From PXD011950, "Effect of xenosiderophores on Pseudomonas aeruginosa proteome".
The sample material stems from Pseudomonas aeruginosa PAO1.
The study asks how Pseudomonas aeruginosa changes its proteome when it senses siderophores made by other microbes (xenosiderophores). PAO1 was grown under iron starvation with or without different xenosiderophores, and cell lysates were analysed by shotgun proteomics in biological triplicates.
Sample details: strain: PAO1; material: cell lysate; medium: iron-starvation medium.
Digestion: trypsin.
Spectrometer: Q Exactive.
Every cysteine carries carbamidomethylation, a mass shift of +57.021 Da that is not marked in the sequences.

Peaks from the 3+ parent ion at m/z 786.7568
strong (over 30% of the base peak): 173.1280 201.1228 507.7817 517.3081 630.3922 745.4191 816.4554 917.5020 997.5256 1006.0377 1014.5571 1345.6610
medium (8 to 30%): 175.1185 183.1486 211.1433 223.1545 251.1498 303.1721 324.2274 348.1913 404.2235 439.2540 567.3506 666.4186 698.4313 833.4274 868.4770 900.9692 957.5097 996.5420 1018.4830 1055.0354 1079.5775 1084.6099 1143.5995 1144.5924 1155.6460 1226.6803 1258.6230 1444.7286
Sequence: SIFPLLDKVSDEPTADLLTQR
P(correct): 99%
Mods: none
Elemental formula: C105H172N26O35
Protein: Probable dna-binding stress protein (PA0962, Q9I4Z7)
Measured neutral mass: 2357.249 Da
Fragment ions:
  175.1185 y1 +R
  404.2235 y3 +TQ
  517.3081 y4 +L
  630.3922 y5 +L
  745.4191 y6 +D
  816.4554 y7 +A
  917.5020 y8 +T
  1014.5571 y9 +P
  507.7817 y9^2
  1143.5995 y10 +E
  1258.6230 y11 +D
  1345.6610 y12 +S
  1444.7286 y13 +V
  900.9692 y16^2 +LDK
  957.5097 y17^2 +L
  1006.0377 y18^2 +P
  1079.5775 y19^2 +F
  201.1228 b2 +SI
  348.1913 b3 +F
  996.5420 y9-H2O
  997.5256 y9-NH3
  173.1280 a2
  183.1486 int PL-CO
  211.1433 int PL
  324.2274 int PLL
  439.2540 int PLLD
  567.3506 int PLLDK
  666.4186 int PLLDKV